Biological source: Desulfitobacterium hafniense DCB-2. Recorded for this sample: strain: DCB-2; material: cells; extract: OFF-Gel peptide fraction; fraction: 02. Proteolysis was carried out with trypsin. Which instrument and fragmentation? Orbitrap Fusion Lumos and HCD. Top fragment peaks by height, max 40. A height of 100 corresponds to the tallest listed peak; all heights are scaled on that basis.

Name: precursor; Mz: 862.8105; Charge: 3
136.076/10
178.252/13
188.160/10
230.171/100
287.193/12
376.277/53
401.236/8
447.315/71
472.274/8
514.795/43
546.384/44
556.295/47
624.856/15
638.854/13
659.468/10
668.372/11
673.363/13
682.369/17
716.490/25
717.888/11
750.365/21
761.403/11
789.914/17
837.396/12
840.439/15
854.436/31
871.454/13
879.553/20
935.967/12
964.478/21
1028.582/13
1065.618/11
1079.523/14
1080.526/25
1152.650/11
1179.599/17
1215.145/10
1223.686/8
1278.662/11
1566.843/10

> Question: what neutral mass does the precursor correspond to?
2585.410 Da [(m/z − 1.00728) × 3].

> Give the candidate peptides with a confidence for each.
(tmt)-GGPDK(tmt)DTFSASGQ(deam)YGLVAK(tmt) - 99%

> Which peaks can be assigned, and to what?
y1 376.277; y2 447.315; y3 546.384; y4 659.468; y5 716.490; y6 879.553; y8 1065.618; y9 1152.650; y10 1223.686; b1 287.193; b4 556.295; b6 1028.582; b6(2+) 514.795; b8(2+) 638.854; b9(2+) 682.369; b10(2+) 717.888; b11(2+) 761.403; b12(2+) 789.914; b13(2+) 854.436; b14(2+) 935.967; b15(2+) 964.478; b9-H2O(2+) 673.363; Y immonium 136.076; intact tag 230.171

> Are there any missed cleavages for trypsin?
Yes, 1: after K5.

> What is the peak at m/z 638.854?
Peak m/z 638.854 -> b8(2+): the first 8 residues (GGPDKDTF), charge 2+.